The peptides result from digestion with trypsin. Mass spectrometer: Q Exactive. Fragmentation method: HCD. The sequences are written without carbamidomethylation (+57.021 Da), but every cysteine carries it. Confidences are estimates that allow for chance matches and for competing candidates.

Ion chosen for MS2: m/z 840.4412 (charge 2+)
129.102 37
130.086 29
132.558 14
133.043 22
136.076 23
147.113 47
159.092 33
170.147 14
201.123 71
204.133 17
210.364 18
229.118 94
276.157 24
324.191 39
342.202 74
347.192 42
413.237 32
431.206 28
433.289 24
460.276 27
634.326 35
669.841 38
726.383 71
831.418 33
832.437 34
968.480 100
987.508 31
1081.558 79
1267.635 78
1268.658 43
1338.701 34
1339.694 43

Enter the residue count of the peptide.
Number of residues: 14.

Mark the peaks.
129.102	y1-H2O
130.086	y1-NH3
147.113	y1
159.092	immonium W
201.123	a2
229.118	b2
276.157	y2
324.191	b3-H2O
342.202	b3
347.192	y3
413.237	b4
460.276	y4
634.326	y10^2
669.841	y11^2
726.383	y12^2
968.480	y8
1081.558	y9
1267.635	y10

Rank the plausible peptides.
EVLAWLEHNQLAEK
Confidence: 0.95
Other possibilities: EVLAWLHENQLAEK, probability 0.05